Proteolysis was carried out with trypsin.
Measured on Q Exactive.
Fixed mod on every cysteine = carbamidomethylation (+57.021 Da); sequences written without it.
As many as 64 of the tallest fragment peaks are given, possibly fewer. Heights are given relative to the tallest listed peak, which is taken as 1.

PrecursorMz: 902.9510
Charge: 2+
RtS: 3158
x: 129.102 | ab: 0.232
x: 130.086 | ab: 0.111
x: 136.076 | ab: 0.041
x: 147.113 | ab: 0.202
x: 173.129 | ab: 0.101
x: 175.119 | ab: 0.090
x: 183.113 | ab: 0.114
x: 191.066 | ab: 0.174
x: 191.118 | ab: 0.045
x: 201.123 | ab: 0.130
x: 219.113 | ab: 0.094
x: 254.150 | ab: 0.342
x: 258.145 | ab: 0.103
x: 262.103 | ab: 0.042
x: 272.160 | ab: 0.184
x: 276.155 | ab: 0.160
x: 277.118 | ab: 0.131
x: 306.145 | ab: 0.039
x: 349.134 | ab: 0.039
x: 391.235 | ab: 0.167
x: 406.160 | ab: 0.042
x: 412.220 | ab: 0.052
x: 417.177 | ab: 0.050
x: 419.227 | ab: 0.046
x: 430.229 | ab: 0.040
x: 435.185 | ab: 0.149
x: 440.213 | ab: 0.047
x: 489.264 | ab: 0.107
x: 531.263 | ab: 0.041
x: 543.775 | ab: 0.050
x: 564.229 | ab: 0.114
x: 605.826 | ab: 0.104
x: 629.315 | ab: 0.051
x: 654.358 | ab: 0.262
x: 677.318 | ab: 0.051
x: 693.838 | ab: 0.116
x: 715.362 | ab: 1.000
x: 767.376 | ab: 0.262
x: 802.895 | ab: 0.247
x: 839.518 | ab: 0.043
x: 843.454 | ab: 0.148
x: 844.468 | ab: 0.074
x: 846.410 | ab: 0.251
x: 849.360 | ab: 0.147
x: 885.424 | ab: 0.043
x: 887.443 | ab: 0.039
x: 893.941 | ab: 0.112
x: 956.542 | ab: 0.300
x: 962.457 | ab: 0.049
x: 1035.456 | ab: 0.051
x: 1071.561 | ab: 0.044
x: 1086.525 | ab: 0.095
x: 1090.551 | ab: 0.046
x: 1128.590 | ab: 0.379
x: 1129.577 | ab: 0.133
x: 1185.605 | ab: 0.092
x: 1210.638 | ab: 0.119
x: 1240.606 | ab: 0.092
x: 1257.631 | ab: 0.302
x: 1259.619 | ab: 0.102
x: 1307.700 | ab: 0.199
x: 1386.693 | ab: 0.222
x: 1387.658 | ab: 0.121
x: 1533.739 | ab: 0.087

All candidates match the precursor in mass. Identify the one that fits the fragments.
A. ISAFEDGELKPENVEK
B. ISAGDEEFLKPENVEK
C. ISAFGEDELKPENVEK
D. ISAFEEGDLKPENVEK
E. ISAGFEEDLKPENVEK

Answer: D

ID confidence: 99%
Assigned peaks: [(129.102, "y1-H2O"), (130.086, "y1-NH3"), (147.113, "y1"), (173.129, "a2"), (183.113, "b2-H2O"), (191.118, "AF-CO internal"), (201.123, "b2"), (219.113, "AF internal"), (254.150, "b3-H2O"), (258.145, "y2-H2O"), (272.160, "b3"), (276.155, "y2"), (277.118, "FE internal"), (306.145, "SAF internal"), (391.235, "a4"), (406.160, "FEE internal"), (419.227, "b4"), (435.185, "SAFE internal"), (440.213, "PENV internal"), (489.264, "y4"), (629.315, "y11 2+"), (677.318, "b6"), (693.838, "y12 2+"), (715.362, "y6"), (767.376, "y13 2+"), (802.895, "y14 2+"), (843.454, "y7"), (846.410, "y15 2+"), (849.360, "b8"), (893.941, "p-H2O 2+"), (956.542, "y8"), (962.457, "b9"), (1071.561, "y9"), (1090.551, "b10"), (1128.590, "y10"), (1240.606, "y11-NH3"), (1257.631, "y11"), (1533.739, "y13")]